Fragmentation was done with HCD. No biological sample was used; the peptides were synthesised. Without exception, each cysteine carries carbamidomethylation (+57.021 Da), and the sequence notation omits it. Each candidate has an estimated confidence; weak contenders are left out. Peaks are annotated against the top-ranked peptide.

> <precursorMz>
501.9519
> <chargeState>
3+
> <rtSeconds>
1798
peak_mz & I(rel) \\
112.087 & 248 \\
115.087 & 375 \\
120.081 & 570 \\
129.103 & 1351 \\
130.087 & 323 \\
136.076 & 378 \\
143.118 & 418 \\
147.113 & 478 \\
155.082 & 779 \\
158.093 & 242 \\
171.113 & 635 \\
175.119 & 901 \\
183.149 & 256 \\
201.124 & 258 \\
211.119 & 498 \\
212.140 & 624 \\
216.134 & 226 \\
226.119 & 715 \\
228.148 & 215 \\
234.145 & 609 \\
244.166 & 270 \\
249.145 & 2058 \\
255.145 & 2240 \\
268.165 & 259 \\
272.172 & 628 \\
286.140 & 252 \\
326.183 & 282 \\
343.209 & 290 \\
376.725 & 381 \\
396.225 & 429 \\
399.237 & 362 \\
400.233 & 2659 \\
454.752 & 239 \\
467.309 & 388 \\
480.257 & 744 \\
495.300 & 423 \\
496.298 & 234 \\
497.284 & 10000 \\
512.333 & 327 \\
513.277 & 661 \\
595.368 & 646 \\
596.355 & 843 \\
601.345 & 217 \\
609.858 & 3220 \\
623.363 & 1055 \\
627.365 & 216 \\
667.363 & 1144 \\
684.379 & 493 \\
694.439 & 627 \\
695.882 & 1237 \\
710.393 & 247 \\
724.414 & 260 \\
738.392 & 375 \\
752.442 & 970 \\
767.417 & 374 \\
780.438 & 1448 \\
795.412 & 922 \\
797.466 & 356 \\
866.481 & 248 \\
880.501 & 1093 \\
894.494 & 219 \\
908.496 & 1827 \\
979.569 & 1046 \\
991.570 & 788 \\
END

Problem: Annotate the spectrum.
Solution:
- y_1+, 175.119
- y_2+, 272.172
- y_3+, 343.209
- y_4+, 400.233
- y_5+, 497.284
- y_5++, 249.145
- y_6+, 596.355
- y_7+, 724.414
- y_10+, 991.570
- y_12++, 609.858
- y_14++, 695.882
- b_2+, 171.113
- b_3+, 286.140
- b_5+, 513.277
- b_8+, 780.438
- b_9+, 908.496
- b_9++, 454.752
- y_1-NH3+, 158.093
- y_2-NH3+, 255.145
- y_3-NH3+, 326.183
- y_5-NH3+, 480.257
- y_12-NH3++, 601.345
- a_2+, 143.118
- a_8+, 752.442
- a_9+, 880.501
- internal PG, 155.082
- internal PGA, 226.119
- internal PGL, 268.165
- internal PGLQ, 396.225
- Imm-R-NH3, 112.087

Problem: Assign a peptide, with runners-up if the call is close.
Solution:
  LGDARPGLQVPGAPR, probability 0.99

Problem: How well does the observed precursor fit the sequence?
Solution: The mass error is +1.4 ppm, as the calculated m/z is 501.9512.